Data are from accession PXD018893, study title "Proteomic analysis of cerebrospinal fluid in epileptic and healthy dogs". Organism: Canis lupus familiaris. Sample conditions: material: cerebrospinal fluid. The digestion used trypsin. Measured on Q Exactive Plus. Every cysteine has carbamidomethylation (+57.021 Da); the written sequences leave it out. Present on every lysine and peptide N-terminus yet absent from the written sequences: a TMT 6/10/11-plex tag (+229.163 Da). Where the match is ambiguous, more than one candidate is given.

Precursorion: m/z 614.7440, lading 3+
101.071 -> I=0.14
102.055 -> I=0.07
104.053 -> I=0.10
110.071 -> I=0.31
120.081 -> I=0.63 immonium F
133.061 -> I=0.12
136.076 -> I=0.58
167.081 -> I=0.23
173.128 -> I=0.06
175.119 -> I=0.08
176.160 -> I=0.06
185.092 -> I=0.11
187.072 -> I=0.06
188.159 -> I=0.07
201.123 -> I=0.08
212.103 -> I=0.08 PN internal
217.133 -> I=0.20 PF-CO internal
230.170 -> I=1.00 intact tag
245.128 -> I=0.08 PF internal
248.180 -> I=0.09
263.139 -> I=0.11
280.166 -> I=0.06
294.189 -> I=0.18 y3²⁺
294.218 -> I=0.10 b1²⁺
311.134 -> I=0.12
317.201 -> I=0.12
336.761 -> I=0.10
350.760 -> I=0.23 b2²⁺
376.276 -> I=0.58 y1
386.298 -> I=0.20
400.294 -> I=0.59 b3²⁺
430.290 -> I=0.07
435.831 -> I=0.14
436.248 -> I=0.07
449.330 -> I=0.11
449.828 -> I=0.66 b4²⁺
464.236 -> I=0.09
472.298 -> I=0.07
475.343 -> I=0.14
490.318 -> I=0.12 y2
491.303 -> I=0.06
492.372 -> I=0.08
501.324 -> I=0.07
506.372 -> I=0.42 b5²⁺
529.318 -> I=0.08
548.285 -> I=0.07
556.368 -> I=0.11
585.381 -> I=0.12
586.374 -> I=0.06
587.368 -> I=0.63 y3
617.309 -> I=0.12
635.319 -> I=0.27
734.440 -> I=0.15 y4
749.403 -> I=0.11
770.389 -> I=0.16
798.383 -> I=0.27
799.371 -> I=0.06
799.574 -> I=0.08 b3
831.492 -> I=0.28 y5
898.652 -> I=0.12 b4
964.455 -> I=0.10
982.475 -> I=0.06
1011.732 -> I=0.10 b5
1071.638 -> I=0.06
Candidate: KLVVLPFPNK (secure, 99%)
Monoisotopic mass: 1841.2111 Da | Backbone bonds with an ion: 9 of 9 | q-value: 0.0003 | Species: Canis lupus | Precursor neutral mass: 1841.210 Da